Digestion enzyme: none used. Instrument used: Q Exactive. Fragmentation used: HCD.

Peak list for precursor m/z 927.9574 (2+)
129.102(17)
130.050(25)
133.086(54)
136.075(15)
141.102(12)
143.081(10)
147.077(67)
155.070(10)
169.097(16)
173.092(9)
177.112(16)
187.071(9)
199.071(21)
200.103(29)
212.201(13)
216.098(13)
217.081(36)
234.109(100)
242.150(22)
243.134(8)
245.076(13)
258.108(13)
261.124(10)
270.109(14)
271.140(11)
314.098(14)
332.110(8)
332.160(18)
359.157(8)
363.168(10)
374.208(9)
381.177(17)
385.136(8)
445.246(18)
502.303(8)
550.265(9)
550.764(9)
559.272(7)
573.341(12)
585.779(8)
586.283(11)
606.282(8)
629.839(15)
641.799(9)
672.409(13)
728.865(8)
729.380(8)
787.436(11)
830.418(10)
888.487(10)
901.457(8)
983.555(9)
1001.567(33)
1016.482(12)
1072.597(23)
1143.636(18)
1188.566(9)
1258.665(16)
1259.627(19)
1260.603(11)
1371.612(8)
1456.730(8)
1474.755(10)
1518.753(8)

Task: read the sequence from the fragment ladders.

A neutral mass of 1853.900 Da follows from the precursor at m/z 927.9574 with charge 2+.

y ladder as read from the C-terminus, with water plus a proton (19.018) as the base:
y1 147.077: +128.059 = Q
y2 234.109: +87.032 = S
y3 381.177: +147.068 = F
Taking the last y ion from MH+ leaves 1473.73 = an unread stretch

b series, N-terminal end first, starting from the mass of a proton (1.007):
b2 169.097: +168.090 = a gap (could be A + P, in either order)
b3 332.160: +163.063 = Y
b4 445.246: +113.086 = L/I
b5 573.341: +128.095 = K
b6 672.409: +99.068 = V
b7 787.436: +115.027 = D
b8 888.487: +101.051 = T
b9 1001.567: +113.080 = L/I
b10 1072.597: +71.030 = A
b11 1143.636: +71.039 = A
b12 1258.665: +115.029 = D
b14 1474.755: +216.090 = a gap (could be C + L/I, or D + T, or E + S, in either order)
Subtract the last b ion from the whole peptide (MH+, less water): 362.14 = an unread stretch

Combined: [gap 168.090]YLKVDTLAAD[gap 216.090]FSQ. These steps give only the mass of each gap. L = Leu or Ile.

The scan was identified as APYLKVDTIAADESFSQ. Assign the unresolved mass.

AP accounts for the 168.090 gap (calc. 168.090).
ES accounts for the 216.090 gap (calc. 216.075).
Calculated mass 1853.905 Da; observed 1853.900 Da.

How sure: near certain, 99%
Assignments:
y1-NH3	130.050
immonium Y	136.075
a2	141.102
int(AA)	143.081
y1	147.077
b2	169.097
int(AD)	187.071
y2-H2O	216.098
y2-NH3	217.081
y2	234.109
int(DE)	245.076
int(AAD)	258.108
int(PY)	261.124
int(DES-H2O)	314.098
int(DES)	332.110
b3	332.160
y3-H2O	363.168
int(PYL)	374.208
y3	381.177
b4	445.246
int(PYLK)	502.303
b5	573.341
b12++	629.839
b6	672.409
b14-H2O++	728.865
b7	787.436
b8	888.487
b9-H2O	983.555
b9	1001.567
b10	1072.597
b11	1143.636
b12	1258.665
b14-H2O	1456.730
b14	1474.755